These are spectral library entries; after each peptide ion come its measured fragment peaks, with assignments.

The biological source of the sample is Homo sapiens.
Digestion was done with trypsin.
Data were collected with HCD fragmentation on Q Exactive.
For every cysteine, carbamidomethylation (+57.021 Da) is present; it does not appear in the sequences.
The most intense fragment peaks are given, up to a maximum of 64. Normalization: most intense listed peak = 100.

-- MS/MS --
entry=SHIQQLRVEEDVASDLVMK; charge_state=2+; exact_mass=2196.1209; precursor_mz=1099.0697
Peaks
- peak(101.060, 15)
- peak(104.053, 10) <Imm-M>
- peak(110.071, 19) <Imm-H>
- peak(113.060, 23)
- peak(126.055, 12)
- peak(129.055, 25)
- peak(129.102, 71) <y1-H2O>
- peak(130.086, 19) <y1-NH3>
- peak(131.070, 59)
- peak(133.085, 11)
- peak(138.055, 12)
- peak(147.101, 15)
- peak(147.113, 60) <y1>
- peak(149.080, 55)
- peak(175.119, 13)
- peak(187.096, 9)
- peak(205.107, 19)
- peak(210.025, 27)
- peak(223.117, 18)
- peak(225.097, 68) <b2>
- peak(241.128, 9)
- peak(260.142, 12) <y2-H2O>
- peak(262.153, 9)
- peak(278.152, 100) <y2>
- peak(297.153, 10)
- peak(338.181, 33) <b3>
- peak(371.192, 13)
- peak(377.219, 42) <y3>
- peak(414.251, 12)
- peak(466.241, 14) <b4>
- peak(490.303, 47) <y4>
- peak(605.331, 10) <y5>
- peak(633.291, 13)
- peak(668.333, 9) <b11++>
- peak(692.365, 22) <y6>
- peak(707.381, 10) <b6>
- peak(763.396, 12) <y7>
- peak(854.417, 26) <b15++>
- peak(862.467, 17) <y8>
- peak(910.947, 13) <b16++>
- peak(961.001, 9)
- peak(962.536, 10) <b8>
- peak(1015.458, 9)
- peak(1091.585, 21) <b9>
- peak(1092.605, 12)
- peak(1133.553, 25)
- peak(1220.636, 11) <b10>
- peak(1319.642, 12)
- peak(1335.653, 50) <b11>
- peak(1337.642, 10)
- peak(1340.604, 12)
- peak(1370.643, 9)
- peak(1434.724, 16) <b12>
- peak(1441.640, 17)
- peak(1483.770, 10)
- peak(1505.771, 14) <b13>
- peak(1554.742, 9)
- peak(1707.832, 52) <b15>
- peak(1709.849, 10)
- peak(1820.917, 15) <b16>
- peak(1822.867, 10)
- peak(1891.975, 8) <a17>
- peak(1919.969, 19) <b17>
- peak(1920.968, 25) <b17 13C>
Match probability: 99%